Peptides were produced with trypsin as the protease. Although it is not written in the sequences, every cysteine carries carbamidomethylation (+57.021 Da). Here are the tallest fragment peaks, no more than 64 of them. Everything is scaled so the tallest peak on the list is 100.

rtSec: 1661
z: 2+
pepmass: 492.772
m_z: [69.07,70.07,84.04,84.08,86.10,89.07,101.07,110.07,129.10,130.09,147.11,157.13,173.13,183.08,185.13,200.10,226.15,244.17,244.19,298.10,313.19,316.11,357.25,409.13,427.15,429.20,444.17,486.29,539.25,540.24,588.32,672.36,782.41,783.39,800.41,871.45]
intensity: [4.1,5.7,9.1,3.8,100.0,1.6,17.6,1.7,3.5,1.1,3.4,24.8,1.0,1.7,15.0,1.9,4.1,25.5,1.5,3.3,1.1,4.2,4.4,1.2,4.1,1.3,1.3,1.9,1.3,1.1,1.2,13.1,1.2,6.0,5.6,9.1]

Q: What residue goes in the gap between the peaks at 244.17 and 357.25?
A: The step is 113.08; leucine or isoleucine (L/I) has residue mass 113.08 and matches it.

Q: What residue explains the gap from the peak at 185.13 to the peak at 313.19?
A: Observed difference: 128.06. Matching residue: glutamine (Q). Residue mass: 128.06.

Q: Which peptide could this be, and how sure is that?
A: IAQGEELPK
Chance of being right: 99%

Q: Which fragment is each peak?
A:
imm. P: 70.07
imm. E-H2O: 84.04
imm. K-NH3: 84.08
imm. L/I: 86.10
imm. Q: 101.07
y1-H2O: 129.10
y1-NH3: 130.09
y1: 147.11
a2: 157.13
b2: 185.13
int(AQ): 200.10
y2-H2O: 226.15
y2: 244.17
int(GEE-H2O): 298.10
b3: 313.19
int(GEE): 316.11
y3: 357.25
int(GEEL): 429.20
y4: 486.29
y6: 672.36
y7-H2O: 782.41
y7-NH3: 783.39
y7: 800.41
y8: 871.45

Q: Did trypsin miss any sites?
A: No missed sites.

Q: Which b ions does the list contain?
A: b2 and b3.